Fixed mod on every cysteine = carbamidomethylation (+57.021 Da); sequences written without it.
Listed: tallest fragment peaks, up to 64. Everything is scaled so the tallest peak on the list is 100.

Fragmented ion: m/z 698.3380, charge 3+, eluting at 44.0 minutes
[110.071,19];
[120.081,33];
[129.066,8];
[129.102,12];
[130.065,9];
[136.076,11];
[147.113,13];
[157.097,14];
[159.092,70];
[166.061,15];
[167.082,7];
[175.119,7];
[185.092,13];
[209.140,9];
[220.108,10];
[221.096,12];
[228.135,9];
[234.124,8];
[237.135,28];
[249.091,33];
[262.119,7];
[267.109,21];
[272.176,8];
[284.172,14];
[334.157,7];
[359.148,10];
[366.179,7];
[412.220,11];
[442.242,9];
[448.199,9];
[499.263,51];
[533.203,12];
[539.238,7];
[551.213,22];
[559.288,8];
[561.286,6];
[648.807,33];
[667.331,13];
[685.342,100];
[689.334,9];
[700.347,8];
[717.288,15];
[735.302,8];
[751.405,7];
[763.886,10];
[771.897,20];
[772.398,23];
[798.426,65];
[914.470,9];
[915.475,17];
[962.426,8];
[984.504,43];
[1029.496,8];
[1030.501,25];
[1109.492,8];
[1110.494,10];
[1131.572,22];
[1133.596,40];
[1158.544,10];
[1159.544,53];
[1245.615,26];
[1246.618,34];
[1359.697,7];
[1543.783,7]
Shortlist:
1. M[Oxidation]TSTNPSINFWIWGGTHK - 0.99
Formula: C95H137N25O27S; Calculated mass: 2091.9836 Da; Precursor error: +4.1 ppm; Intensity explained: 65%; Backbone bonds with an ion: 12 of 17; Neutral mass: 2091.992 Da; Residues the ladder does not order: M1-T2, S3-N5, P6-S7, G15-T16
Marked peaks: imm. H at 110.07, imm. F at 120.08, y1-H2O+ at 129.10, y1+ at 147.11, imm. W at 159.09, b2-CH4SO+ at 185.09, a2+ at 221.10, int. IN at 228.14, int. NF-CO at 234.12, b2+ at 249.09, int. NF at 262.12, y2+ at 284.17, int. FW at 334.16, int. NPSI at 412.22, y4+ at 442.24, int. NFW at 448.20, y5+ at 499.26, b5-H2O+ at 533.20, b5+ at 551.21, int. PSINF at 559.29, int. INFW at 561.29, y6-H2O+ at 667.33, y6+ at 685.34, b7-H2O+ at 717.29, b7+ at 735.30, y13++ at 771.90, y13++ isotope at 772.40, y7+ at 798.43, b9+ at 962.43, y8+ at 984.50, b10+ at 1109.49, b10+ isotope at 1110.49, y9+ at 1131.57, y10+ at 1245.62, y10+ isotope at 1246.62
Another precursor seems to contribute: VHEDGTITFGYR, charge 2, m/z 697.84; its peaks: y1+ at 175.12, b2+ at 237.14, b3+ at 366.18, y8+ at 914.47, y9+ at 1029.50, y10+ at 1158.54

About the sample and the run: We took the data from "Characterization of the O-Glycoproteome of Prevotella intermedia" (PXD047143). Taxon: Prevotella intermedia ATCC 25611 = DSM 20706. Conditions of this sample: strain: ATCC 25611. The peptides result from digestion with trypsin. For these measurements the instrument was Orbitrap Fusion Lumos.